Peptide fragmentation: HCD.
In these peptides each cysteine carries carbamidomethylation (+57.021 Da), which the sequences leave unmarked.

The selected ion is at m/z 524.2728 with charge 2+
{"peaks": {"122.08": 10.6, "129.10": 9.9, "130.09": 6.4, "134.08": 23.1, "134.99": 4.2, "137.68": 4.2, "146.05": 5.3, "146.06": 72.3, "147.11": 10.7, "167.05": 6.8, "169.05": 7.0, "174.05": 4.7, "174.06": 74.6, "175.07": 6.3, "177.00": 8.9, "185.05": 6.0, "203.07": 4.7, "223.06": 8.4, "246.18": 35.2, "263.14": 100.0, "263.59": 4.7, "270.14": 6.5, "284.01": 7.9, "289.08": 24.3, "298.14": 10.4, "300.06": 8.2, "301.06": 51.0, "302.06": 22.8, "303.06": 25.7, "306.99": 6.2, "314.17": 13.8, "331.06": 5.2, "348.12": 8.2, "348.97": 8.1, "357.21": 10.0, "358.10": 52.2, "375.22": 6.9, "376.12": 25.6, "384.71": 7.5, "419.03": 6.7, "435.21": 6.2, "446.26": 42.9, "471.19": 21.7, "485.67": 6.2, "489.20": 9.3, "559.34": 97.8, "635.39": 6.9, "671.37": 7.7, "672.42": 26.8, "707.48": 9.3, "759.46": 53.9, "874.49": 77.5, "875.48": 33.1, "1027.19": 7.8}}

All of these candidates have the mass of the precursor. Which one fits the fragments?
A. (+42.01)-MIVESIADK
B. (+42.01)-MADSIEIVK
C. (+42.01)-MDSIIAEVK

C, i.e. (+42.01)-MDSIIAEVK. Matched b and y ions by option: 4 for A, 4 for B and 12 for C.

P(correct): 99%
Peak identities:
129.10,y1-H2O
130.09,y1-NH3
146.06,a1
147.11,y1
174.06,b1
175.07,internal DS-CO
185.05,internal DS-H2O
203.07,internal DS
246.18,y2
289.08,b2
314.17,internal IAE
348.12,a3
357.21,y3-H2O
358.10,b3-H2O
375.22,y3
376.12,b3
446.26,y4
471.19,b4-H2O
489.20,b4
559.34,y5
672.42,y6
759.46,y7
874.49,y8